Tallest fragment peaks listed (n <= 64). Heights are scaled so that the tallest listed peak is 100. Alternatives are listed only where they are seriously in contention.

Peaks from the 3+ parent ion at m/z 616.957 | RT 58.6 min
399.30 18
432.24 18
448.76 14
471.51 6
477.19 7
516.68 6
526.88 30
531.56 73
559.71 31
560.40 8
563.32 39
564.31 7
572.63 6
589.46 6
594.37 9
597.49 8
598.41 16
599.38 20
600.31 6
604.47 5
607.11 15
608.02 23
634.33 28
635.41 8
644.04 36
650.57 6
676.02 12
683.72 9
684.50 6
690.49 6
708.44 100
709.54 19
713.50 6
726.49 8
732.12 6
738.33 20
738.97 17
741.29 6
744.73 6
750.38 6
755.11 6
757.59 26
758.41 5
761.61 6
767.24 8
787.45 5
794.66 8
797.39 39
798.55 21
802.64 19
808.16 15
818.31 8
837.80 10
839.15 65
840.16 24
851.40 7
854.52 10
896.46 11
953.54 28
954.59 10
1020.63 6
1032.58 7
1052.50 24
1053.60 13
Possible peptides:
1. AYYQAEGAVVYAMDAAR [very high]
Molecular formula: C82H121N21O26S | Bond coverage: 8 of 16 | Neutral mass: 1847.849 Da | Residues the ladder does not order: A1-Y2, Y3-A8, D14-A15, A16-R17
Fragment annotation: 399.30 y7²⁺, 432.24 y4, 448.76 y8²⁺, 477.19 b9²⁺, 526.88 b10²⁺, 563.32 y5, 564.31 y5 iso1, 599.38 b11-H2O²⁺, 634.33 y6, 635.41 y6 iso1, 644.04 b12²⁺, 797.39 y7, 798.55 y7 iso1, 802.64 b15²⁺, 808.16 y15²⁺, 854.52 b8, 896.46 y8, 953.54 b9, 954.59 b9 iso1, 1052.50 b10, 1053.60 b10 iso1

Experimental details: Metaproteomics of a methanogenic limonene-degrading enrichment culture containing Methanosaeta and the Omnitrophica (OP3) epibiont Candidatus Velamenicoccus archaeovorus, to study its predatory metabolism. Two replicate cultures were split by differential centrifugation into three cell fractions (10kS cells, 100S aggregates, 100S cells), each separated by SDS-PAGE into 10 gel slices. Experimental condition: run type: fraction series; organism: Methanosaeta and Candidatus Velamenicoccus archaeovorus (enrichment culture); material: cells; medium: methanogenic medium with limonene as carbon source; fraction: gel slice 10. The proteins had been digested by trypsin. Instrument: LTQ Orbitrap Velos, CID. Fragment m/z values are accurate only to about 0.5.